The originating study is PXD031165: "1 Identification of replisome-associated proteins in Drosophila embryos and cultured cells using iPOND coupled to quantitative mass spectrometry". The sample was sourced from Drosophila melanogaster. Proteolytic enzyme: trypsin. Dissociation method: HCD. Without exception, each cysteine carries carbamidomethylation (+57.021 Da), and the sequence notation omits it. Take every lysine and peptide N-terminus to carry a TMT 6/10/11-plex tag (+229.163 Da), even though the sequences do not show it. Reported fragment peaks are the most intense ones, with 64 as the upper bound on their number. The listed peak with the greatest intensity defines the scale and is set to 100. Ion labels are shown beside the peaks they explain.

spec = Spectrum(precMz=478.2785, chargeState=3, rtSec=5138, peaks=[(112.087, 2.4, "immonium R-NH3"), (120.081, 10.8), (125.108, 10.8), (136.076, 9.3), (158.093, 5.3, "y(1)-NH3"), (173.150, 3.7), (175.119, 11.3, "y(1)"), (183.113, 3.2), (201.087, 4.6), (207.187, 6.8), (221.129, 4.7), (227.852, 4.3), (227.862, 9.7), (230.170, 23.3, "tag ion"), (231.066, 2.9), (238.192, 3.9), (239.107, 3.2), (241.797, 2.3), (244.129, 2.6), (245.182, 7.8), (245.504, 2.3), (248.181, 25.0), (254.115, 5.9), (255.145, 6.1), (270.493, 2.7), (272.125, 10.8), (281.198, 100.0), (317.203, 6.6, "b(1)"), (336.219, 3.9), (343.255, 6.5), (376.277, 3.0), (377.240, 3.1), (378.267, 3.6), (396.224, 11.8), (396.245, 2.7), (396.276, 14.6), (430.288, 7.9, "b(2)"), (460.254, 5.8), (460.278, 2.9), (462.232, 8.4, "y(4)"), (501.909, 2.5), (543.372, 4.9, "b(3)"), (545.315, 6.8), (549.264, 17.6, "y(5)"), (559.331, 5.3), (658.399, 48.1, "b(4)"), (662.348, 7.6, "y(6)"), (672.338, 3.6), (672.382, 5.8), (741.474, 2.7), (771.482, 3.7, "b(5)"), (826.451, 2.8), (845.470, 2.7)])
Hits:
1. SLLDIISSAER [0.99]
Molecular formula: C59[13C]4H110N15[15N]O21
Monoisotopic mass: 1431.8136 Da
Share of listed intensity explained: 31%
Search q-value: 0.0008
Protein: Protein asunder (Asun, Q9VEX5)
Position in protein: 627-637
Measured neutral mass: 1431.814 Da
Residues the ladder does not order: S8-E10